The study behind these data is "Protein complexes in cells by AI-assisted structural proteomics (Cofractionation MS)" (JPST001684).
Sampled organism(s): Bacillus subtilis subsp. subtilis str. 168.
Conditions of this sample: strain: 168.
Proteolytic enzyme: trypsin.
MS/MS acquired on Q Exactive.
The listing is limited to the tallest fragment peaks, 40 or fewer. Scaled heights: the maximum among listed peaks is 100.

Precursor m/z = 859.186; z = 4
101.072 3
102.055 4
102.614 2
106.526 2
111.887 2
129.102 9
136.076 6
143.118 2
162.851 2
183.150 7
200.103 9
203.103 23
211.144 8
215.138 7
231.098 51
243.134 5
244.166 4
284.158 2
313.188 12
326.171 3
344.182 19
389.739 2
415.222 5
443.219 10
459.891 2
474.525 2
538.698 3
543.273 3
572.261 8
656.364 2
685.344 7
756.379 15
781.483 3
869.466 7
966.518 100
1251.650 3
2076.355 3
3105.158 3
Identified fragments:
imm(Q): 101.072
imm(E): 102.055
internal-PI-CO: 183.150
internal-AQ: 200.103
a2: 203.103
internal-PI: 211.144
internal-TL: 215.138
b2: 231.098
internal-EL: 243.134
internal-LAQ: 313.188
b3-H2O: 326.171
b3: 344.182
b4: 415.222
y3: 443.219
b5: 543.273
y4: 572.261
b6: 656.364
y5: 685.344
y6: 756.379
y7: 869.466
y8: 966.518
y11: 1251.650
ID: TELAQLETLDNGKPINETTNGDIPLAIEHMR (90%)
Explained intensity: 86%
Protein: Putative aldehyde dehydrogenase DhaS (dhaS, O34660)
Location: 99-129
Order taken from the database: T1-E2, E7-N20, G21-I23, H29-R31